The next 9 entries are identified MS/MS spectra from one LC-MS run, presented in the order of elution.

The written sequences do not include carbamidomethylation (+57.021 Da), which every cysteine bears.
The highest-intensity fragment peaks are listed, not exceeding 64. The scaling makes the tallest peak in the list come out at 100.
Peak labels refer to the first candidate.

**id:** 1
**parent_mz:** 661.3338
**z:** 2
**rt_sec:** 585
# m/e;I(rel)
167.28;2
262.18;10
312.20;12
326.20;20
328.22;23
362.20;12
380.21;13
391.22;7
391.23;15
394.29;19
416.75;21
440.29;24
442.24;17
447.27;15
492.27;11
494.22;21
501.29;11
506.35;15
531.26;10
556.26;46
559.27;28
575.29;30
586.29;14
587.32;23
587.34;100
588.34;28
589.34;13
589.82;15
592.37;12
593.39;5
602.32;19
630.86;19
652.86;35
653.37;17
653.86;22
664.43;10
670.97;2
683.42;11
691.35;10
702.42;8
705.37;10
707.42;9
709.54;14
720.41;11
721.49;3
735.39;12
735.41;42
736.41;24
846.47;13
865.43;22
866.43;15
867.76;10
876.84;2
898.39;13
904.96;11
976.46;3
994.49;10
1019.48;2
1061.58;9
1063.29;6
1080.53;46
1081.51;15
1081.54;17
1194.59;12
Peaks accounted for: 262.18 (y2); 391.23 (y3); 587.34 (y5); 702.42 (y6); 865.43 (y7); 1080.53 (y9); 735.41 (b6); 416.75 (b7++); 976.46 (y8-NH3); 312.20 (b3-NH3); 440.29 (b4-NH3); 602.32 (b5-H2O); 592.37 (a5); 707.42 (a6); 588.34 (y5 M+1); 736.41 (b6 M+1); 866.43 (y7 M+1); 1081.51 (y9 M+1)
Peptide call: KISQYDPVEDK, probability 0.99

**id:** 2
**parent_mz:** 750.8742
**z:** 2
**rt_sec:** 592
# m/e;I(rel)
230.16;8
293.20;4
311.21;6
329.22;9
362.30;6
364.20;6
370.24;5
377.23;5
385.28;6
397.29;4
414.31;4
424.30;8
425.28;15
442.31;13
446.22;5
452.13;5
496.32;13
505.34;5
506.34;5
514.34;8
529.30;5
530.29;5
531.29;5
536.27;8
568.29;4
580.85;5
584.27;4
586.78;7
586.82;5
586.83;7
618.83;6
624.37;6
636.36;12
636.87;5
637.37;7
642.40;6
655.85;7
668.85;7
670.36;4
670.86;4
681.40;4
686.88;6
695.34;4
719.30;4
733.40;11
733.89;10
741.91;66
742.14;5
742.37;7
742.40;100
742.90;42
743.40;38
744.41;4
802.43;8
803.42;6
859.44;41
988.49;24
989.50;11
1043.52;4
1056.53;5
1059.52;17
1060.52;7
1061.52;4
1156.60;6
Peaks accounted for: 505.34 (y5); 802.43 (y7); 859.44 (y8); 988.49 (y9); 1059.52 (y10); 530.29 (y10++); 586.83 (y11++); 636.36 (y12++); 686.88 (y13++); 329.22 (b3); 442.31 (b4); 311.21 (b3-H2O); 424.30 (b4-H2O); 425.28 (b4-NH3); 496.32 (b5-NH3); 681.40 (b7-H2O); 414.31 (a4); 741.91 (precursor-H2O++); 989.50 (y9 M+1); 1060.52 (y10 M+1)
Peptide call: QTVLAEGCHGSLTK, probability 0.99

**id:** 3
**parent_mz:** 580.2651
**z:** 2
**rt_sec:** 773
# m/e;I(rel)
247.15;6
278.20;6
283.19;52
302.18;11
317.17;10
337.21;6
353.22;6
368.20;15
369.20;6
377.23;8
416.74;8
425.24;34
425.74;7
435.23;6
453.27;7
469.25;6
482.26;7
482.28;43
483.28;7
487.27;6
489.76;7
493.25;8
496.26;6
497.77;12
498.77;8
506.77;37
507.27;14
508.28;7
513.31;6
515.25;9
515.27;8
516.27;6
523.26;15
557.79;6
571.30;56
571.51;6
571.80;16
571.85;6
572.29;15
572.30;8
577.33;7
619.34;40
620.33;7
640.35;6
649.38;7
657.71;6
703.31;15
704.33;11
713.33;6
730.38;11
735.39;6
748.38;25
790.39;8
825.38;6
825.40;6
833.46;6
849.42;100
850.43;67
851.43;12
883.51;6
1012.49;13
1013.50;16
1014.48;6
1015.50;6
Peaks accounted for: 278.20 (y2); 482.28 (y4); 619.34 (y5); 748.38 (y6); 849.42 (y7); 425.24 (y7++); 1012.49 (y8); 506.77 (y8++); 825.38 (b6); 1013.50 (b8); 317.17 (y3-H2O); 730.38 (y6-H2O); 497.77 (y8-H2O++); 523.26 (b4-H2O); 283.19 (a2); 513.31 (a4); 571.30 (precursor-H2O++); 483.28 (y4 M+1); 620.33 (y5 M+1); 850.43 (y7 M+1); 1014.48 (b8 M+1)
Peptide call: FYTEHFGMK, probability 0.99

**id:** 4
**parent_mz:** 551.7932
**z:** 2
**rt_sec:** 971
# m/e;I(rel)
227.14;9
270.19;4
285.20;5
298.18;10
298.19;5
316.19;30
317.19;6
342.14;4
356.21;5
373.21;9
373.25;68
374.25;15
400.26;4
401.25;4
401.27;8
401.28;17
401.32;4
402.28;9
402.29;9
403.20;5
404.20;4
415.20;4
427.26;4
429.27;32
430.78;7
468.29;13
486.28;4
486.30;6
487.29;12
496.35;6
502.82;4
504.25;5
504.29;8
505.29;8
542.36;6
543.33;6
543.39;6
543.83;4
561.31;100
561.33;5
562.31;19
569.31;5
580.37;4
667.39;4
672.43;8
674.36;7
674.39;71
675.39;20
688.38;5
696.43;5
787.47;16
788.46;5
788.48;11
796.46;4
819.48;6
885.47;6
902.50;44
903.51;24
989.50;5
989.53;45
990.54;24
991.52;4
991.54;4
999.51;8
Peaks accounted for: 373.25 (y3); 504.29 (y4); 561.31 (y5); 674.39 (y6); 787.47 (y7); 902.50 (y8); 989.53 (y9); 316.19 (b3); 429.27 (b4); 542.36 (b5); 356.21 (y3-NH3); 487.29 (y4-NH3); 885.47 (y8-NH3); 298.18 (b3-H2O); 401.28 (a4); 374.25 (y3 M+1); 675.39 (y6 M+1); 788.46 (y7 M+1); 903.51 (y8 M+1); 990.54 (y9 M+1)
Peptide call: ISDLIGMPEK, probability 0.99

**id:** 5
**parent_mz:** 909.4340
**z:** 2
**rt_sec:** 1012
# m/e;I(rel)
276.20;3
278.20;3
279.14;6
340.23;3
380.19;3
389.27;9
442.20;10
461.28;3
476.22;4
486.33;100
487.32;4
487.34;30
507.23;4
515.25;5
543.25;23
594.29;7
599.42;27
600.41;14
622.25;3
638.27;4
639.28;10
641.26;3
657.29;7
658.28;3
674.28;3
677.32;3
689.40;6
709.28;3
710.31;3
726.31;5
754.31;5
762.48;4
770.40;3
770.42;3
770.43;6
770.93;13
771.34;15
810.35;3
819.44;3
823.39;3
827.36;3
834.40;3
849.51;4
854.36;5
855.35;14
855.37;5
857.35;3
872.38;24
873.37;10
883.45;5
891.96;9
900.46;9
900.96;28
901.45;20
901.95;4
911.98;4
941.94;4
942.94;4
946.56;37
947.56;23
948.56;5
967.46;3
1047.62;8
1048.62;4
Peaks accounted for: 276.20 (y2); 389.27 (y3); 486.33 (y4); 599.42 (y5); 762.48 (y6); 849.51 (y7); 946.56 (y8); 1047.62 (y9); 770.43 (y13++); 279.14 (b2); 442.20 (b3); 543.25 (b4); 657.29 (b5); 771.34 (b6); 872.38 (b7); 639.28 (b5-H2O); 754.31 (b6-NH3); 854.36 (b7-H2O); 855.35 (b7-NH3); 515.25 (a4); 900.46 (precursor-H2O++); 487.32 (y4 M+1); 600.41 (y5 M+1); 658.28 (b5 M+1); 873.37 (b7 M+1); 947.56 (y8 M+1); 1048.62 (y9 M+1)
Peptide call: YDYTNNTPSYLPIEK, probability 0.99

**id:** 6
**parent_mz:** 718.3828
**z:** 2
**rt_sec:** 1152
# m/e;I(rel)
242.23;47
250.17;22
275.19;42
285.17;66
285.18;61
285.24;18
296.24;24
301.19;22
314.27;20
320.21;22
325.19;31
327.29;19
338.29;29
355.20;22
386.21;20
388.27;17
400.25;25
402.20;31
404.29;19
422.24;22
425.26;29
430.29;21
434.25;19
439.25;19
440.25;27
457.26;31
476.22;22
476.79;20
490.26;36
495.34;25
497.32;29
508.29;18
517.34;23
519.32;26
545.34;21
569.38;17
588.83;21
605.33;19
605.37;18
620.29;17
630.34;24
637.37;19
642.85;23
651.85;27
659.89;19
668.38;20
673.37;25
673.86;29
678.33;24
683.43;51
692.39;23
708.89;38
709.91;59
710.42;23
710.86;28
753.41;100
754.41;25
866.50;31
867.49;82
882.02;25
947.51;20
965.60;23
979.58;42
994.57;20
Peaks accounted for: 404.29 (y4); 519.32 (y5); 753.41 (y7); 866.50 (y8); 979.58 (y9); 490.26 (y9++); 285.17 (b2); 386.21 (b3); 457.26 (b4); 683.43 (b6); 242.23 (y2-H2O); 439.25 (b4-H2O); 708.89 (precursor-H2O++); 754.41 (y7 M+1)
Peptide call: HFTALIFSDGSIK, probability 0.99

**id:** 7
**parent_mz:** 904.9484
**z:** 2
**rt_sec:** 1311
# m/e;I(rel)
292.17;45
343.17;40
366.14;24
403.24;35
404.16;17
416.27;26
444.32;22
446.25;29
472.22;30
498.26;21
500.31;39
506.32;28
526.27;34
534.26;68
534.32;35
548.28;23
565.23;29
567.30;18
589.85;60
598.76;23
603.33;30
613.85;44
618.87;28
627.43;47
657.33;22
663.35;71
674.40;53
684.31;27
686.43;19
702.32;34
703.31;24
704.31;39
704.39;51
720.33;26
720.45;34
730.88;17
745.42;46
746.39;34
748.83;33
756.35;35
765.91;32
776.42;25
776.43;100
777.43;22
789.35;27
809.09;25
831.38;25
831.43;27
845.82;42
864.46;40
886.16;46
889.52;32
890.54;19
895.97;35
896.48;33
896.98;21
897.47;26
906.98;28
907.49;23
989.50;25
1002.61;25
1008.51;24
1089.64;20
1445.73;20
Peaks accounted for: 663.35 (y5); 776.43 (y6); 889.52 (y7); 1002.61 (y8); 1089.64 (y9); 534.26 (b6); 720.45 (b7); 809.09 (y14-H2O++); 416.27 (b5-NH3); 702.32 (b7-H2O); 789.35 (b8-H2O); 506.32 (a6); 895.97 (precursor-H2O++); 777.43 (y6 M+1); 890.54 (y7 M+1)
Peptide call: SSSGNTWSLILNECLK, probability 0.90

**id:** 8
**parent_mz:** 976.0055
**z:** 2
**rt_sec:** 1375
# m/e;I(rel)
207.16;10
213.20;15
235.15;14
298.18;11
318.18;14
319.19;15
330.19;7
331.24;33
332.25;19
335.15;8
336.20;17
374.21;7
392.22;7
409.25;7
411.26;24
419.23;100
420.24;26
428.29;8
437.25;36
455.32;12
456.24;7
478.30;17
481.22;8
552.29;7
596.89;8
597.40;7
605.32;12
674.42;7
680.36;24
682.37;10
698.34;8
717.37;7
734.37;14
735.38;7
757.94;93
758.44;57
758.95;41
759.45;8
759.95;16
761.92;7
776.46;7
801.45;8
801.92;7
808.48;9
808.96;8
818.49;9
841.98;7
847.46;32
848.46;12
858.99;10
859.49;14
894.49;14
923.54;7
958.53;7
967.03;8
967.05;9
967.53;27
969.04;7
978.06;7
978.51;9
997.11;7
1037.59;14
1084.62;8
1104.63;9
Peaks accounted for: 331.24 (y3); 478.30 (y4); 680.36 (y6); 894.49 (y8); 1104.63 (y10); 757.94 (y14++); 808.48 (y15++); 858.99 (y16++); 235.15 (b2); 336.20 (b3); 437.25 (b4); 605.32 (b6); 734.37 (b7); 847.46 (b8); 776.46 (y7-NH3); 923.54 (y17-H2O++); 318.18 (b3-H2O); 319.19 (b3-NH3); 419.23 (b4-H2O); 717.37 (b7-NH3); 207.16 (a2); 409.25 (a4); 967.05 (precursor-H2O++); 420.24 (b4-H2O M+1); 735.38 (b7 M+1); 848.46 (b8 M+1)
Peptide call: SFTTPAELPITISDFPSK, probability 0.99

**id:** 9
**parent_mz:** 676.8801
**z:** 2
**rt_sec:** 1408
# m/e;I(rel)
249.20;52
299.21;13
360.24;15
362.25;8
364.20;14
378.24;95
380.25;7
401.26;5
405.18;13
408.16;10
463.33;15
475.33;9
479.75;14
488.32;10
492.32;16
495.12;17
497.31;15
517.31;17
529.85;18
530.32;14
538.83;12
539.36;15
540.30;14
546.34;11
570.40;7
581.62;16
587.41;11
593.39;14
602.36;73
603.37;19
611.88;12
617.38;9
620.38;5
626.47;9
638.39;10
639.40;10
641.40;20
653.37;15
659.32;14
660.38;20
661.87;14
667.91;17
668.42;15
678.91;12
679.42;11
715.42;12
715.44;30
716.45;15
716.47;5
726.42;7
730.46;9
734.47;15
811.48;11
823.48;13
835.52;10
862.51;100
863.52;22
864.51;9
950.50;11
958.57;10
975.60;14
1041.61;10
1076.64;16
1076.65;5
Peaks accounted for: 488.32 (y4); 602.36 (y5); 715.44 (y6); 862.51 (y7); 975.60 (y8); 1076.64 (y9); 538.83 (y9++); 378.24 (b3); 638.39 (b5); 958.57 (y8-NH3); 360.24 (b3-H2O); 249.20 (a2); 463.33 (a4); 667.91 (precursor-H2O++); 603.37 (y5 M+1); 716.45 (y6 M+1); 863.52 (y7 M+1)
Peptide call: IYTLFINALER, probability 0.99

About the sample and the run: The material is from Saccharomyces cerevisiae. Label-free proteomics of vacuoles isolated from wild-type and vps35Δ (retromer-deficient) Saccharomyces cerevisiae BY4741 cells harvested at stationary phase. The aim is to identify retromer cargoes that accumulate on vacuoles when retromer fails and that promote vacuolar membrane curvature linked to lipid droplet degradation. The sample: strain: BY4741; material: isolated vacuoles; genotype: vps35 deletion; time: stationary phase. The digest was prepared with trypsin. MS2 resolution: low (0.5 m/z tolerance).